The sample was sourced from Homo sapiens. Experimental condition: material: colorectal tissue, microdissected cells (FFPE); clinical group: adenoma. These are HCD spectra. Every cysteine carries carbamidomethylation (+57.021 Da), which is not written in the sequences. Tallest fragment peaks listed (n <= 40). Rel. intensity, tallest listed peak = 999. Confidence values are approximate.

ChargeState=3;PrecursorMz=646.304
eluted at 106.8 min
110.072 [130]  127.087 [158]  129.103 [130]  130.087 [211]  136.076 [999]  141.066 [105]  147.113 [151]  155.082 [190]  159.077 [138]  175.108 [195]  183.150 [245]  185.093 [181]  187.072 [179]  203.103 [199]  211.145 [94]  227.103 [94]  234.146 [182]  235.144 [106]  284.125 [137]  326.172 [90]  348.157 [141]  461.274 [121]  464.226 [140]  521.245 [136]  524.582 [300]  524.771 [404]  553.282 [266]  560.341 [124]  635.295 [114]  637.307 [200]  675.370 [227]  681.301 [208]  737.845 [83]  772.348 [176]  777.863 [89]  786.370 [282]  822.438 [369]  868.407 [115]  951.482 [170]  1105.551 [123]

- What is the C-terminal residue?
  It is asparagine (N).

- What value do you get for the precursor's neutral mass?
  1935.890 Da, which is the difference m/z − 1.00728 multiplied by 3.

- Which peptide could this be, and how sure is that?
    TTYPIDETMIHNGPPHN (confident, 99%)

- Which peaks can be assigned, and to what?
  464.226 (y4) | 521.245 (y5) | 635.295 (y6) | 772.348 (y7) | 681.301 (y12 2+) | 737.845 (y13 2+) | 786.370 (y14 2+) | 524.582 (y14 3+) | 203.103 (b2) | 868.407 (y8-NH3) | 777.863 (y14-NH3 2+) | 185.093 (b2-H2O) | 348.157 (b3-H2O) | 175.108 (a2) | 127.087 (int. GP-CO) | 155.082 (int. GP) | 183.150 (int. PI-CO) | 211.145 (int. PI) | 326.172 (int. PID) | 110.072 (Imm-H) | 136.076 (Imm-Y)